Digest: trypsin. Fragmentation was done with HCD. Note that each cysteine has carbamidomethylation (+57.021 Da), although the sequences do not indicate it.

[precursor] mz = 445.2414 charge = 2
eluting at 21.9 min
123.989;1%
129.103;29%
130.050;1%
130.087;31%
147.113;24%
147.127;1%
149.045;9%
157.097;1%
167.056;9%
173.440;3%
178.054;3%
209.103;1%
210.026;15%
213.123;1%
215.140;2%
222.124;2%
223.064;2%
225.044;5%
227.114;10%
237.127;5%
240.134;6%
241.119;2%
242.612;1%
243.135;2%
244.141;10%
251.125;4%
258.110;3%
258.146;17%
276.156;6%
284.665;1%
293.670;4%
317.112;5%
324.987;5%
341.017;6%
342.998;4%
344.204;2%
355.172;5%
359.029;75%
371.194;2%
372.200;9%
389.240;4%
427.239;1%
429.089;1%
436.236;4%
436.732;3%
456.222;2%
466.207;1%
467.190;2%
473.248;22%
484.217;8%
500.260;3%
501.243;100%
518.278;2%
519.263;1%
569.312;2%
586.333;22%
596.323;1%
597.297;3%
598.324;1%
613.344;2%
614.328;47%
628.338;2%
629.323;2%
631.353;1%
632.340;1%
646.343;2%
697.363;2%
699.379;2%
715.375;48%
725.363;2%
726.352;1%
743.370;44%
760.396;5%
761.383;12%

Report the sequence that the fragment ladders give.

Precursor neutral mass is 888.468 Da (m/z 445.2414, charge state 2+).

y series, C-terminal end first, starting from the mass of water plus a proton (19.018):
y1 147.113: +128.095 = K
y2 276.156: +129.043 = E
y3 389.240: +113.084 = L/I
y4 518.278: +129.038 = E
y5 646.343: +128.065 = Q
From the last y ion to the whole peptide (MH+): 243.13 = a gap that may be D + K, or R + S (this step gives no order)

b ions read from the N-terminal end; the starting point is a proton (1.007):
b2 244.141: +243.134 = a gap that may be D + K, or R + S (this step gives no order)
b3 372.200: +128.059 = Q
b4 501.243: +129.043 = E
b5 614.328: +113.085 = L/I
b6 743.370: +129.042 = E
The whole peptide (MH+ - H2O) lies 128.09 above the last b ion, matching K

Partial sequence: <gap 243.134>QELEK. L = Leu or Ile.

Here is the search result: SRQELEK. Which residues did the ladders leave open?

SR weighs 243.133, for the gap of 243.134.
Whole peptide: calculated 888.466 Da, measured 888.468.

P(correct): 99%
What each peak is:
| m/z | ion |
|---|---|
| 129.103 | y1-H2O |
| 130.087 | y1-NH3 |
| 147.113 | y1 |
| 215.140 | int EL-CO |
| 227.114 | b2-NH3 |
| 242.612 | b4-NH3²⁺ |
| 243.135 | int EL |
| 244.141 | b2 |
| 251.125 | b4²⁺ |
| 258.110 | int QE |
| 258.146 | y2-H2O |
| 276.156 | y2 |
| 344.204 | a3 |
| 355.172 | b3-NH3 |
| 371.194 | int QEL |
| 372.200 | b3 |
| 389.240 | y3 |
| 436.236 | precursor-H2O²⁺ |
| 436.732 | precursor-NH3²⁺ |
| 473.248 | a4 |
| 484.217 | b4-NH3 |
| 501.243 | b4 |
| 518.278 | y4 |
| 586.333 | a5 |
| 597.297 | b5-NH3 |
| 614.328 | b5 |
| 646.343 | y5 |
| 715.375 | a6 |
| 725.363 | b6-H2O |
| 743.370 | b6 |